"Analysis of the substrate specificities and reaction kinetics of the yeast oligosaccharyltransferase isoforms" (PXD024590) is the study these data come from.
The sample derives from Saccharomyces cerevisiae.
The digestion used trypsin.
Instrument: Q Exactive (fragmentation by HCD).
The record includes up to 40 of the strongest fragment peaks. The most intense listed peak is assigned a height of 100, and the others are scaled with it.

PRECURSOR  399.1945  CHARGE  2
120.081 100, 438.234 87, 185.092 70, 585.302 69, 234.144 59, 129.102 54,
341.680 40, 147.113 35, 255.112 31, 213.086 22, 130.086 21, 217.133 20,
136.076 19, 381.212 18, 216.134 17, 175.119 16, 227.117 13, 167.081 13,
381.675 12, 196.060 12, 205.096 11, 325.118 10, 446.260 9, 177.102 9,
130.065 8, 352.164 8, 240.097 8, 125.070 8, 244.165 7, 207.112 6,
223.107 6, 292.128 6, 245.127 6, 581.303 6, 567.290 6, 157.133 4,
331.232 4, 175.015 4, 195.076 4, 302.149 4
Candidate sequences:
1. DPFGFSK	0.99
Formula: C38H52N8O11
Intensity explained: 77%
Source protein: Uncharacterized protein RSN1 (RSN1, Q03516)
Observed mass: 796.374 Da
Stretches of unproven order: none
Assigned peaks:
147.113,y1
234.144,y2
381.212,y3
438.234,y4
585.302,y5
341.680,y6++
213.086,b2
129.102,y1-H2O
130.086,y1-NH3
216.134,y2-H2O
567.290,y5-H2O
195.076,b2-H2O
185.092,a2
177.102,int. FG-CO
205.096,int. FG
217.133,int. PF-CO
245.127,int. PF
292.128,int. GFS
302.149,int. PFG
352.164,int. FGF
120.081,imm F